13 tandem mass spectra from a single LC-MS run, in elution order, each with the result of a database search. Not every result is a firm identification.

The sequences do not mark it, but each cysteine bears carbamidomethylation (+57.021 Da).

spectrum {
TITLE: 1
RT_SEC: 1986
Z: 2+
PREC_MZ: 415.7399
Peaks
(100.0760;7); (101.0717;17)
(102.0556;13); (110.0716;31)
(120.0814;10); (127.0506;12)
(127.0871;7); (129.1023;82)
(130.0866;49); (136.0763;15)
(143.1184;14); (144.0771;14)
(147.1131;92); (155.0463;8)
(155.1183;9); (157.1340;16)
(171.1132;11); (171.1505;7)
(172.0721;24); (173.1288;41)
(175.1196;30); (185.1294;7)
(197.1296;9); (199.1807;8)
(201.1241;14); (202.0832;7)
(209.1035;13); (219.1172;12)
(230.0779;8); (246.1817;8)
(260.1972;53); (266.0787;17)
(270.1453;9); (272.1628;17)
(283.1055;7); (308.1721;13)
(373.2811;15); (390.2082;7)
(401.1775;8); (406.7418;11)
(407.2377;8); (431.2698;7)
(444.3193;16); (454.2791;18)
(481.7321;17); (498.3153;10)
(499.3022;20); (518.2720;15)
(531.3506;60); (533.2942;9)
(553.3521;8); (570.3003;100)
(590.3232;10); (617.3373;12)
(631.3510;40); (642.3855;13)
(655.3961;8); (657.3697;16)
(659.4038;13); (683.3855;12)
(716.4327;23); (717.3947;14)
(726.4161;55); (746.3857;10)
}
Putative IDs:
- NGQSALIK: 0.99
Assigned peaks: 101.0717 (Imm-Q), 129.1023 (y(1)-H2O), 130.0866 (y(1)-NH3), 144.0771 (a(2)), 147.1131 (y(1)), 155.0463 (b(2)-NH3), 172.0721 (b(2)), 260.1972 (y(2)), 272.1628 (internal SAL), 283.1055 (b(3)-NH3), 373.2811 (y(3)), 444.3193 (y(4)), 531.3506 (y(5)), 642.3855 (y(6)-NH3), 659.4038 (y(6)), 716.4327 (y(7))

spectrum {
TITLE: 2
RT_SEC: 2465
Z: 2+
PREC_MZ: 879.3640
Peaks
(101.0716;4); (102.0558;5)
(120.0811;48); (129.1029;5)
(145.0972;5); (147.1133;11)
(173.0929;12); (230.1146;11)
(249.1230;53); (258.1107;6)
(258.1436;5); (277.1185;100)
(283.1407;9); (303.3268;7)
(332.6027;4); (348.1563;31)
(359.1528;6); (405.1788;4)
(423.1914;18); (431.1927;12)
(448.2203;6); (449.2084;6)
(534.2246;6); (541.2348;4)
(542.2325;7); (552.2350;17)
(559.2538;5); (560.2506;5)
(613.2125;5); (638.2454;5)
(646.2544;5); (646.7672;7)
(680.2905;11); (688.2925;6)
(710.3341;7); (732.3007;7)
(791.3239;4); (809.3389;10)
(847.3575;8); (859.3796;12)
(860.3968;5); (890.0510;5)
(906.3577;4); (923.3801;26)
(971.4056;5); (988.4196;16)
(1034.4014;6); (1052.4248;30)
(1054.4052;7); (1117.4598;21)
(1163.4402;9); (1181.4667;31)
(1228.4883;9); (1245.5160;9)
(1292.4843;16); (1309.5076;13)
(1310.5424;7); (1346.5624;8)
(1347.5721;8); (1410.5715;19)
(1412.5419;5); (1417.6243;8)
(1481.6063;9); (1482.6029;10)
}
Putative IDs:
- FEATQEENEQEM(+15.99)EK: 0.99
Assigned peaks: 101.0716 (Imm-Q), 102.0558 (Imm-E), 120.0811 (Imm-F), 129.1029 (y(1)-H2O), 145.0972 (internal AT-CO), 147.1133 (y(1)), 173.0929 (internal AT), 230.1146 (internal TQ), 249.1230 (a(2)), 258.1107 (internal QE), 258.1436 (y(2)-H2O), 277.1185 (b(2)), 348.1563 (b(3)), 405.1788 (y(3)-H2O), 423.1914 (y(3)), 431.1927 (b(4)-H2O), 449.2084 (b(4)), 534.2246 (y(4)-H2O), 552.2350 (y(4)), 559.2538 (b(5)-H2O), 646.2544 (y(10)-H2O++), 680.2905 (y(5)), 688.2925 (b(6)-H2O), 732.3007 (y(12)-H2O++), 791.3239 (y(6)-H2O), 809.3389 (y(6)), 859.3796 (y(7)-CH4SO), 906.3577 (y(7)-NH3), 923.3801 (y(7)), 988.4196 (y(8)-CH4SO), 1052.4248 (y(8)), 1117.4598 (y(9)-CH4SO), 1181.4667 (y(9)), 1410.5715 (y(11)), 1481.6063 (y(12)), 1482.6029 (y(12) isotope)

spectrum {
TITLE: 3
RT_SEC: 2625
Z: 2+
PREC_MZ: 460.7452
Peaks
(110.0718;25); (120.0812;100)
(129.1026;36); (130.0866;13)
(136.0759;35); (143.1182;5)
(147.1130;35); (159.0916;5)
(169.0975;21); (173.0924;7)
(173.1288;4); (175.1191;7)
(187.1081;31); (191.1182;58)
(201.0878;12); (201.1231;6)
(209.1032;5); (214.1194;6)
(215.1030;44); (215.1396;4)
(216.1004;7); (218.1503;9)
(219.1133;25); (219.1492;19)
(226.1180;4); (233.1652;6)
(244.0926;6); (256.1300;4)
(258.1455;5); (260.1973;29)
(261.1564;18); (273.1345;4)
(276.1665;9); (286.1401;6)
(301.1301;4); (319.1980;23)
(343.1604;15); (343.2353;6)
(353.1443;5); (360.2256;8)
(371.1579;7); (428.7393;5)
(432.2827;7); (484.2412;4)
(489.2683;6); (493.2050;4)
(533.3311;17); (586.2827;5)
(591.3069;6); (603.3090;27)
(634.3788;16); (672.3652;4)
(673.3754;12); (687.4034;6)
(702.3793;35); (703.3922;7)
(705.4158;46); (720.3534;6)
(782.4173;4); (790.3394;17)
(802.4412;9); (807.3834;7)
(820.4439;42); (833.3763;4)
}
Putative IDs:
- AFVNEVNK: 0.99
Assigned peaks: 120.0812 (Imm-F), 129.1026 (y(1)-H2O), 130.0866 (y(1)-NH3), 147.1130 (y(1)), 191.1182 (a(2)), 219.1133 (b(2)), 261.1564 (y(2)), 343.1604 (internal VNE), 360.2256 (y(3)), 489.2683 (y(4)), 586.2827 (y(5)-NH3), 603.3090 (y(5)), 702.3793 (y(6))
Looks chimeric with: VDATTITAK, 2+, precursor 460.26. Ions: 215.1030 (b(2)), 218.1503 (y(2)), 286.1401 (b(3)), 319.1980 (y(3)), 432.2827 (y(4)), 533.3311 (y(5)), 634.3788 (y(6)), 705.4158 (y(7)), 820.4439 (y(8))

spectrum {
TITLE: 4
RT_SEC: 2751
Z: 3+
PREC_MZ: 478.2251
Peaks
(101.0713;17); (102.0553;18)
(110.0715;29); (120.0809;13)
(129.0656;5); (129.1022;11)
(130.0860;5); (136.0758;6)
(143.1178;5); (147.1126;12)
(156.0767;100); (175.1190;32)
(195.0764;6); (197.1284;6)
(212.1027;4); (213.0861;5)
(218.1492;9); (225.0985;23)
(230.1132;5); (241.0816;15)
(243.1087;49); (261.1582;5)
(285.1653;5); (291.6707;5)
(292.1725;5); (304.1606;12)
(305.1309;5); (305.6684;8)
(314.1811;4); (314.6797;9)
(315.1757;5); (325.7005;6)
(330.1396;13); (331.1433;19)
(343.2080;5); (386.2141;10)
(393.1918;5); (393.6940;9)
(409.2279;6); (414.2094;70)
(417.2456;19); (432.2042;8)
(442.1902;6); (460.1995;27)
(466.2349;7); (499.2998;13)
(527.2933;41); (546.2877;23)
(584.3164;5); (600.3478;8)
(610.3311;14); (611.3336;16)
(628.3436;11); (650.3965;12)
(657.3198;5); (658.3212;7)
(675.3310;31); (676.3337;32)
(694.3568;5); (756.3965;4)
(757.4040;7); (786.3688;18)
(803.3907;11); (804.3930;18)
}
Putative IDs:
- EEEEEHPPLPAR: 0.85
Assigned peaks: 102.0553 (a(1)), 110.0715 (Imm-H), 175.1190 (y(1)), 241.0816 (b(2)-H2O), 325.7005 (y(6)++), 343.2080 (y(3)), 650.3965 (y(6))

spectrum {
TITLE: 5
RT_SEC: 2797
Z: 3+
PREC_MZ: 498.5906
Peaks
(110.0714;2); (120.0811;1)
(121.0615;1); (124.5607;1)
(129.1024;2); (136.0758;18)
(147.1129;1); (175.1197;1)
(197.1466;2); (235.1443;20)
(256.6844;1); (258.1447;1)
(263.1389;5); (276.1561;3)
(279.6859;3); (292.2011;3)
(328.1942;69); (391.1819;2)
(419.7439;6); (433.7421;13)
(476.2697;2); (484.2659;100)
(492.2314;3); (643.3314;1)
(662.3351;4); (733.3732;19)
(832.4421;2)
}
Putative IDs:
- LSGAHIGNTPSFHR: 0.60
Assigned peaks: 110.0714 (Imm-H), 120.0811 (Imm-F), 175.1197 (y(1)), 258.1447 (b(3)), 643.3314 (y(5)), 733.3732 (b(8)-NH3)

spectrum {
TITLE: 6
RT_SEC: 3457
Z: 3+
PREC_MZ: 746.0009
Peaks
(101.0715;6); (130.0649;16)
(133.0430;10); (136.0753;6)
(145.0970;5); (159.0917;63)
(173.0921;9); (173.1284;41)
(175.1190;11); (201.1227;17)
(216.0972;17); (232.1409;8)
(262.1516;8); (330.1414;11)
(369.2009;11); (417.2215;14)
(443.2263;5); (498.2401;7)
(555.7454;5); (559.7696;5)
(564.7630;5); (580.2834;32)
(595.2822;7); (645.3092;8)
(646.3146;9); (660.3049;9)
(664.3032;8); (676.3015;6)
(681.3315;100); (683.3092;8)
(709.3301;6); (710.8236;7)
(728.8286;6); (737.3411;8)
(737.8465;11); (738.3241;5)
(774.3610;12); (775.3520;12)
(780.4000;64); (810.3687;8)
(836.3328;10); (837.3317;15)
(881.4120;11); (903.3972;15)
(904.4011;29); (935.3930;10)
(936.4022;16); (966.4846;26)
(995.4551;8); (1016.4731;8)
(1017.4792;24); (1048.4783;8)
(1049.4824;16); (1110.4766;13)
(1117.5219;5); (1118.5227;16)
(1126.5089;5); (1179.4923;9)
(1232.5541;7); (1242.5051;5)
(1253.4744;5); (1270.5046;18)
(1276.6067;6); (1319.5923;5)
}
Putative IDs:
- TVQEHNTANDCWVTYQNR: 0.99
Assigned peaks: 101.0715 (Imm-Q), 133.0430 (Imm-C(cam)), 136.0753 (Imm-Y), 145.0970 (internal TA-CO), 159.0917 (Imm-W), 173.0921 (internal TA), 173.1284 (a(2)), 175.1190 (y(1)), 201.1227 (b(2)), 216.0972 (internal NT), 417.2215 (y(3)), 555.7454 (b(10)++), 580.2834 (y(4)), 595.2822 (b(5)), 664.3032 (y(5)-NH3), 681.3315 (y(5)), 709.3301 (b(6)), 780.4000 (y(6)), 810.3687 (b(7)), 881.4120 (b(8)), 966.4846 (y(7)), 995.4551 (b(9)), 1110.4766 (b(10)), 1126.5089 (y(8)), 1253.4744 (b(11)-NH3), 1270.5046 (b(11))

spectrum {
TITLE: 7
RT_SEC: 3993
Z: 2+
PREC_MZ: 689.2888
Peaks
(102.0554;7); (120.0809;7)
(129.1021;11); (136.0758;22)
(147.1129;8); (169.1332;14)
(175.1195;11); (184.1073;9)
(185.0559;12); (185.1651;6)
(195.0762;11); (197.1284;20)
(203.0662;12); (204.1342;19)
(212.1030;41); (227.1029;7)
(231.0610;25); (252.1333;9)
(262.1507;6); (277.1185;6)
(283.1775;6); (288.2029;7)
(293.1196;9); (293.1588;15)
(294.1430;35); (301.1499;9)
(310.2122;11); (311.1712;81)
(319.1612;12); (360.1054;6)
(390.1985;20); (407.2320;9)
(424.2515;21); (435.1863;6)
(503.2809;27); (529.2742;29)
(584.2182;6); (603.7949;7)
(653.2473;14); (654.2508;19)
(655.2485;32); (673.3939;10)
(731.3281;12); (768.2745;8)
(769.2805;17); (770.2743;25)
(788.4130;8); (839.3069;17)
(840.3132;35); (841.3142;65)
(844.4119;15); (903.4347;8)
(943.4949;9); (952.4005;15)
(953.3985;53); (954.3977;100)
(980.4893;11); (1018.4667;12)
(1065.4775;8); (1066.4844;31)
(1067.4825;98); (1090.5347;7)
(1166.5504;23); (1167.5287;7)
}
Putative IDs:
- DDEDDDGILADGK: 0.90
Assigned peaks: 102.0554 (Imm-E), 129.1021 (y(1)-H2O), 147.1129 (y(1)), 203.0662 (a(2)), 204.1342 (y(2)), 231.0610 (b(2)), 301.1499 (y(3)-H2O), 319.1612 (y(3)), 360.1054 (b(3)), 390.1985 (y(4)), 503.2809 (y(5)), 673.3939 (y(7)), 788.4130 (y(8)), 903.4347 (y(9)), 1018.4667 (y(10))

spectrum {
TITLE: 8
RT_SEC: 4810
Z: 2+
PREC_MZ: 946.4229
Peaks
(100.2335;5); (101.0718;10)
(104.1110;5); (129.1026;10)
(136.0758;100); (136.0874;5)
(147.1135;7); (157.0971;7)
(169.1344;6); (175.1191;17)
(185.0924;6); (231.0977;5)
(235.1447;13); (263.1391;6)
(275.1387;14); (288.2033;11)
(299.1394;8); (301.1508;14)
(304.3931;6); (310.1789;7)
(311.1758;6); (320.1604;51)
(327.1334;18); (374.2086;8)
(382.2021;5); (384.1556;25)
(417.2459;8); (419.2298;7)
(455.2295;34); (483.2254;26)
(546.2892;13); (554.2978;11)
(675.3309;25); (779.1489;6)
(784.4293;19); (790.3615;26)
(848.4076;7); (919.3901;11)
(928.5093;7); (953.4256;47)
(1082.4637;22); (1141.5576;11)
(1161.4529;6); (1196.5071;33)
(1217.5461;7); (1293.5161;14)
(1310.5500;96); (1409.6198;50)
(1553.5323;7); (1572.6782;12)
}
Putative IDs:
- VGYYVNNEYDEEELR: 0.99
Assigned peaks: 129.1026 (a(2)), 136.0758 (Imm-Y), 157.0971 (b(2)), 175.1191 (y(1)), 235.1447 (internal YV-CO), 263.1391 (internal YV), 288.2033 (y(2)), 299.1394 (internal YY-CO), 320.1604 (b(3)), 327.1334 (internal YY), 384.1556 (internal GYY), 417.2459 (y(3)), 455.2295 (a(4)), 483.2254 (b(4)), 546.2892 (y(4)), 675.3309 (y(5)), 790.3615 (y(6)), 953.4256 (y(7)), 1082.4637 (y(8)), 1196.5071 (y(9)), 1293.5161 (y(10)-NH3), 1310.5500 (y(10)), 1409.6198 (y(11)), 1572.6782 (y(12))

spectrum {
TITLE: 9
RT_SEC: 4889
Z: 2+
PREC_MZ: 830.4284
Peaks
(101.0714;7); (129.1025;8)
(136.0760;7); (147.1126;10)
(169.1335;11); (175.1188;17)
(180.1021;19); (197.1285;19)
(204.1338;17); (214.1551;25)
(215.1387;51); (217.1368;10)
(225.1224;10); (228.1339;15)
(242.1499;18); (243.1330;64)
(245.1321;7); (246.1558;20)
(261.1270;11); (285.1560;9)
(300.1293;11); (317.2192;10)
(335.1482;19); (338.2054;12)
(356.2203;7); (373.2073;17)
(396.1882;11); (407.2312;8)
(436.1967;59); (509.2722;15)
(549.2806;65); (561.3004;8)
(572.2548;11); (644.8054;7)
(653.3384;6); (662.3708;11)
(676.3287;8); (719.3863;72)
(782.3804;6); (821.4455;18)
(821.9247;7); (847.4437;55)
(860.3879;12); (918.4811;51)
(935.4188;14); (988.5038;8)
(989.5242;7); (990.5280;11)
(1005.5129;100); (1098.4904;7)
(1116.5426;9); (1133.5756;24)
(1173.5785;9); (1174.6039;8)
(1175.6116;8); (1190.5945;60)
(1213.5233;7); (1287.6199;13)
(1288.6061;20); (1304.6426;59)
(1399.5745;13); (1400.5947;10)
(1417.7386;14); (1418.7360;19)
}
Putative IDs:
- ELLNGQSAQGIITCR: 0.99
Assigned peaks: 101.0714 (Imm-Q), 175.1188 (y(1)), 215.1387 (a(2)), 225.1224 (b(2)-H2O), 228.1339 (internal LN), 243.1330 (b(2)), 285.1560 (internal LNG), 300.1293 (internal NGQ), 335.1482 (y(2)), 338.2054 (b(3)-H2O), 356.2203 (b(3)), 436.1967 (y(3)), 509.2722 (b(5)-H2O), 549.2806 (y(4)), 662.3708 (y(5)), 719.3863 (y(6)), 847.4437 (y(7)), 918.4811 (y(8)), 1005.5129 (y(9)), 1116.5426 (y(10)-NH3), 1133.5756 (y(10)), 1190.5945 (y(11)), 1287.6199 (y(12)-NH3), 1304.6426 (y(12))

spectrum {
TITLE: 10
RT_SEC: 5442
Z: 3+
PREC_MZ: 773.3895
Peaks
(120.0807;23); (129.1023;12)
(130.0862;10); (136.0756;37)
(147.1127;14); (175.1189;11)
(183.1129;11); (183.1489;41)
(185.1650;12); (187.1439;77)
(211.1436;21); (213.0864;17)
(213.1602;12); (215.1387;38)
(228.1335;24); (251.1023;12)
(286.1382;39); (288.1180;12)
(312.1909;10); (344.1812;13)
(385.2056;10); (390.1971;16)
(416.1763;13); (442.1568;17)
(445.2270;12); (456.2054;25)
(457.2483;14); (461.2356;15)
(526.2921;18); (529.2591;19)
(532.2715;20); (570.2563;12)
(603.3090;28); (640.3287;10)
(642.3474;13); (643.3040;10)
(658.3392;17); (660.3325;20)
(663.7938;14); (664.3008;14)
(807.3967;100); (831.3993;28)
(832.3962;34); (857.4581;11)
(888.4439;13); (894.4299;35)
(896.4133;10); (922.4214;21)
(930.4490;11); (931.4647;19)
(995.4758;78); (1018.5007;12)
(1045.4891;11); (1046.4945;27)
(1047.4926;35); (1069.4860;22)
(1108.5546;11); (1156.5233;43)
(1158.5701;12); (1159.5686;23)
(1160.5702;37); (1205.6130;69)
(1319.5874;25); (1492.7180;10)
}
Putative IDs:
- TIETVNPATGEPITSFQAANEK: 0.99
Assigned peaks: 120.0807 (Imm-F), 129.1023 (y(1)-H2O), 130.0862 (y(1)-NH3), 147.1127 (y(1)), 183.1489 (internal PI-CO), 187.1439 (a(2)), 211.1436 (internal PI), 215.1387 (b(2)), 288.1180 (internal TGE), 312.1909 (internal PIT), 344.1812 (b(3)), 390.1971 (y(3)), 445.2270 (b(4)), 456.2054 (internal PATGE), 461.2356 (y(4)), 532.2715 (y(5)), 603.3090 (y(11)++), 640.3287 (b(6)-H2O), 643.3040 (y(6)-NH3), 658.3392 (b(6)), 660.3325 (y(6)), 807.3967 (y(7)), 894.4299 (y(8)), 995.4758 (y(9)), 1108.5546 (y(10)), 1159.5686 (precursor++), 1205.6130 (y(11)), 1492.7180 (y(14))

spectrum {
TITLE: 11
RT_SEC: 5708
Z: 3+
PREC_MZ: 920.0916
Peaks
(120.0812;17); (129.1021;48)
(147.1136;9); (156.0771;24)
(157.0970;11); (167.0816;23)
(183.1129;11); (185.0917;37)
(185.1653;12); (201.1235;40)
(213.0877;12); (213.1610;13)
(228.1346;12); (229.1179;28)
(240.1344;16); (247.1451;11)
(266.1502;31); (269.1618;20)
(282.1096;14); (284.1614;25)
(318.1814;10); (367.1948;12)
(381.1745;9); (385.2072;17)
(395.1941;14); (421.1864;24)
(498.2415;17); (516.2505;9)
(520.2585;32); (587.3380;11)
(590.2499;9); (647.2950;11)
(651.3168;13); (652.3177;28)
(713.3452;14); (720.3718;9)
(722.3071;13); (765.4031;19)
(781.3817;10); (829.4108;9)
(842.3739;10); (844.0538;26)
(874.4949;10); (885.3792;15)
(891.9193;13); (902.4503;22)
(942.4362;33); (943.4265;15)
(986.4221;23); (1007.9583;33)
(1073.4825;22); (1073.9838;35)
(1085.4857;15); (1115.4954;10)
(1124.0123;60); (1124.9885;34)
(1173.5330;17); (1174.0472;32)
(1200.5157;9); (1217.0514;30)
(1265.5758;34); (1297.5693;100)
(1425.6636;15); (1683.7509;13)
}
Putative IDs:
- IDPSVTMMTVEEKPDVTYSDVGGCK: 0.99
Assigned peaks: 129.1021 (y(1)-H2O), 147.1136 (y(1)), 157.0970 (internal VG), 167.0816 (internal PS-H2O), 185.0917 (internal PS), 201.1235 (a(2)), 213.0877 (internal DP), 229.1179 (b(2)), 266.1502 (internal PSV-H2O), 284.1614 (internal PSV), 385.2072 (internal PSVT), 395.1941 (b(4)-H2O), 421.1864 (y(4)), 516.2505 (internal PSVTM), 520.2585 (y(5)), 713.3452 (y(13)++), 722.3071 (y(7)), 842.3739 (y(15)++), 844.0538 (y(23)+++), 885.3792 (y(8)), 891.9193 (y(16)++), 942.4362 (y(17)++), 986.4221 (y(9)), 1007.9583 (y(18)++), 1073.4825 (y(19)++), 1073.9838 (y(19)++ isotope), 1085.4857 (y(10)), 1115.4954 (y(20)-NH3++), 1124.0123 (y(20)++), 1173.5330 (y(21)++), 1200.5157 (y(11)), 1217.0514 (y(22)++), 1265.5758 (y(23)++), 1297.5693 (y(12)), 1425.6636 (y(13)), 1683.7509 (y(15))

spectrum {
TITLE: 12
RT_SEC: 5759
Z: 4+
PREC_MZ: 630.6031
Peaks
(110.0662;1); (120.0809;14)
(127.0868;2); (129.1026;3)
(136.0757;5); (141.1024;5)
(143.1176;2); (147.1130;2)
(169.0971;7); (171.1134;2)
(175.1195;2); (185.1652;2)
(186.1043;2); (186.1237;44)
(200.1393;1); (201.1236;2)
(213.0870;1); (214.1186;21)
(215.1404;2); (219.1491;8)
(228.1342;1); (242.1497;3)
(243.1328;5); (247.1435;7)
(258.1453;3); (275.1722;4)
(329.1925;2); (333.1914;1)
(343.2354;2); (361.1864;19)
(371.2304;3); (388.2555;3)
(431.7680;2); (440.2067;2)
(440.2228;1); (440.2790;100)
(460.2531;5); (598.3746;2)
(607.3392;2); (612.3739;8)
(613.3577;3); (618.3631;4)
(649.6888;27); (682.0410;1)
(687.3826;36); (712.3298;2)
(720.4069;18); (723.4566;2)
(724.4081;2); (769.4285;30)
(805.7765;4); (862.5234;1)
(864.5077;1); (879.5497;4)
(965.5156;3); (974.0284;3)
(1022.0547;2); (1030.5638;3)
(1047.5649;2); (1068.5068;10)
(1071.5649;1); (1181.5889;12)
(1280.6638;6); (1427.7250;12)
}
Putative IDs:
- NVFVIGATNRPDQIDPAILRPGR: 0.65
- NVFVIGATNRPDQIDPALLRPGR: 0.25
Assigned peaks (best match): 120.0809 (Imm-F), 141.1024 (internal PA-CO), 143.1176 (internal IG-CO), 169.0971 (internal PA), 171.1134 (internal IG), 175.1195 (y(1)), 186.1237 (a(2)), 213.0870 (internal PD), 214.1186 (b(2)), 219.1491 (internal VF-CO), 242.1497 (internal QI), 247.1435 (internal VF), 329.1925 (y(3)), 333.1914 (a(3)), 361.1864 (b(3)), 431.7680 (y(8)-NH3++), 440.2790 (y(8)++), 460.2531 (b(4)), 598.3746 (y(5)), 618.3631 (y(11)++), 649.6888 (y(18)+++), 687.3826 (y(19)+++), 720.4069 (y(20)+++), 724.4081 (y(13)++), 769.4285 (y(21)+++), 862.5234 (y(8)-NH3), 879.5497 (y(8)), 965.5156 (y(18)-NH3++), 974.0284 (y(18)++), 1022.0547 (y(19)-NH3++), 1030.5638 (y(19)++)

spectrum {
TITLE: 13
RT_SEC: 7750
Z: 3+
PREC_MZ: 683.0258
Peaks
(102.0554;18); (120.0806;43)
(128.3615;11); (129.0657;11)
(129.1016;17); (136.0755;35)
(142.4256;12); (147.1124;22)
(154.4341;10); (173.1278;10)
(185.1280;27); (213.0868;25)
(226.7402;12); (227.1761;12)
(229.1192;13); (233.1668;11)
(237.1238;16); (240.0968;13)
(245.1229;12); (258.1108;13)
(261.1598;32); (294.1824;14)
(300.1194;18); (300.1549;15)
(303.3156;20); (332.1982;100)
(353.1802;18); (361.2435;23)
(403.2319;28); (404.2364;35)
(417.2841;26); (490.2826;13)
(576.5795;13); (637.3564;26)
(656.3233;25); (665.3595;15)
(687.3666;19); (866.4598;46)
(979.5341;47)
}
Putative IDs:
- EQLEGVPDSILTQFETIK: 0.90
Assigned peaks: 102.0554 (a(1)), 120.0806 (Imm-F), 129.1016 (y(1)-H2O), 147.1124 (y(1)), 240.0968 (b(2)-H2O), 258.1108 (b(2)), 300.1194 (internal PDS), 300.1549 (internal LEG), 353.1802 (b(3)-H2O), 361.2435 (y(3)), 490.2826 (y(4)), 637.3564 (y(5)), 656.3233 (b(6)), 687.3666 (y(12)-H2O++), 866.4598 (y(7)), 979.5341 (y(8))

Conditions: The proteins underwent trypsin digestion. Fragmentation method: HCD.